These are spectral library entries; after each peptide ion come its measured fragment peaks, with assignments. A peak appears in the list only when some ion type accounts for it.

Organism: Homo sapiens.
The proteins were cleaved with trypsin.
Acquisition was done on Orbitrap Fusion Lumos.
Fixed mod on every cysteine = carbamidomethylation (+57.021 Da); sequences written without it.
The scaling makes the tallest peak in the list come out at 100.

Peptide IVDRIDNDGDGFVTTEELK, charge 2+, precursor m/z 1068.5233
259.091 <10>(EE internal)  260.195 <63>(y2)  360.140 <19>(TEE internal)  371.227 <29>(y3-H2O)  389.236 <26>(y3)  484.285 <13>(b4)  518.279 <18>(y4)  619.327 <28>(y5)
659.298 <17>(b12^2+)  695.370 <13>(b6-NH3)  712.393 <54>(b6)  720.376 <38>(y6)  750.356 <13>(b14-H2O^2+)  759.354 <14>(b14^2+)  819.439 <22>(y7)  904.932 <22>(y16^2+)
941.463 <76>(b8)  1023.526 <61>(y9)  1059.508 <35>(precursor-H2O^2+)  1113.507 <100>(b10)  1170.529 <42>(b11)  1195.573 <41>(y11)  1317.595 <72>(b12)  1388.667 <32>(a13)
1416.662 <80>(b13)  1424.654 <24>(y13)  1517.715 <31>(b14)  1618.766 <15>(b15)  1747.788 <33>(b16)  1876.836 <52>(b17)
Confidence: 99%

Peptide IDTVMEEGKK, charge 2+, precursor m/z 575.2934
129.102 <100>(y1-H2O)  130.085 <17>(y1-NH3)  147.113 <26>(y1)  201.124 <21>(a2)  229.118 <54>(b2)  275.209 <16>(y2)  312.156 <22>(b3-H2O)  330.164 <20>(b3)
566.290 <27>(precursor-H2O^2+)  721.356 <72>(y6)  921.465 <61>(y8)  1018.478 <23>(y9-H2O)  1036.498 <65>(y9)
Confidence: 99%